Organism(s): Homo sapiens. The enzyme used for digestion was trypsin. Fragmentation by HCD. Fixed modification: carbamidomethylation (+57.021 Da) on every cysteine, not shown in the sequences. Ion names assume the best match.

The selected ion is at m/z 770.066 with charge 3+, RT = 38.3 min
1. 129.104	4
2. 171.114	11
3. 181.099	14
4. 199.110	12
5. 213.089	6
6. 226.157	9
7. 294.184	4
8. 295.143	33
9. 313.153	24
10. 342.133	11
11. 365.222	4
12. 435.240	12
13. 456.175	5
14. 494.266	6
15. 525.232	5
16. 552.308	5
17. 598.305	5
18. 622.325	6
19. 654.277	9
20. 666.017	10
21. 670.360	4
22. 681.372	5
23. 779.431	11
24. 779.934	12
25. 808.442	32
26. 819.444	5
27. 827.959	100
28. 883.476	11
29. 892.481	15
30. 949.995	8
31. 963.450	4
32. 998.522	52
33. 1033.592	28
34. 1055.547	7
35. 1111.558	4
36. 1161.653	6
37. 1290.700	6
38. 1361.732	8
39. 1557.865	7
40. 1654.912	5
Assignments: 435.240 y3, 598.305 y4, 808.442 y6, 1033.592 y8, 1161.653 y9, 1290.700 y10, 1361.732 y11, 681.372 y11 2+, 1557.865 y13, 779.431 y13 2+, 1654.912 y14, 827.959 y14 2+, 892.481 y15 2+, 949.995 y16 2+, 998.522 y17 2+, 666.017 y17 3+, 1055.547 y18 2+, 199.110 b2, 313.153 b3, 525.232 b5, 654.277 b6, 819.444 y14-NH3 2+, 883.476 y15-H2O 2+, 181.099 b2-H2O, 295.143 b3-H2O, 171.114 a2, 213.089 PD internal, 226.157 PK internal, 294.184 PPV internal, 342.133 PDE internal, 365.222 PPVA internal, 456.175 NPDE internal, 494.266 PPVAE internal, 622.325 PPVAEQ internal, 779.934 y13 2+ 13C
Interpretation: PTNPDEPPVAEQPKPLYPYR
Est. probability: 99%
Theoretical neutral mass: 2307.1535 Da
Matched intensity: 96%
Protein: Centrosomal protein of 76 kDa (CEP76, Q8TAP6)
Residues whose order the peaks leave open: P1-T2, P8-V9, P13-K14, P15-L16, P18-R20